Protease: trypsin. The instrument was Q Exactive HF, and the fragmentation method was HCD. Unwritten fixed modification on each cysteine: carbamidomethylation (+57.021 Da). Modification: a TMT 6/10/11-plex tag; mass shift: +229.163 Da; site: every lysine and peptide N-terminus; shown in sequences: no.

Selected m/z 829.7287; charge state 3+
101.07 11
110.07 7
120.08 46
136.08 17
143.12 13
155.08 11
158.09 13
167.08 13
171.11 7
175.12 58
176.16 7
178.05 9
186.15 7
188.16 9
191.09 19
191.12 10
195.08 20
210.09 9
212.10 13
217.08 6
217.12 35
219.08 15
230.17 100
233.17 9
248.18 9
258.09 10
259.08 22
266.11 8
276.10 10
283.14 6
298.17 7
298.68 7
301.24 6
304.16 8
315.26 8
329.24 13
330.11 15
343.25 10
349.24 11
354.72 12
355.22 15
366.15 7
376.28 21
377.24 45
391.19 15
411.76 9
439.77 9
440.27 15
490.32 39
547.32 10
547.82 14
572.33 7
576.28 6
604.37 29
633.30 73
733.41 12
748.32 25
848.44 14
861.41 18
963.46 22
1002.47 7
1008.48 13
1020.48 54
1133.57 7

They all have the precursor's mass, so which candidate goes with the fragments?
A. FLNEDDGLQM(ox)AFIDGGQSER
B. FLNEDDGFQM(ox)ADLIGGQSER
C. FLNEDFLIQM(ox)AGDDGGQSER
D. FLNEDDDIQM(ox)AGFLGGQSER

Answer: A
Number of matched b and y ions: 16 for A, 12 for B, 11 for C and 11 for D.

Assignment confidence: 99%
Marked peaks: immonium Q (101.07); immonium F (120.08); int. GL-CO (143.12); y1-NH3 (158.09); int. GL (171.11); y1 (175.12); int. M(ox)A-CO (191.09); int. SE (217.08); int. M(ox)A (219.08); cleaved tag (230.17); int. QM(ox) (276.10); y2 (304.16); a1 (349.24); y7-NH3++ (366.15); b1 (377.24); y3 (391.19); b2 (490.32); y5 (576.28); b3 (604.37); y6 (633.30); b4 (733.41); y7 (748.32); b5 (848.44); y8 (861.41); b6 (963.46); b7-H2O (1002.47); y9 (1008.48); b7 (1020.48); b8 (1133.57)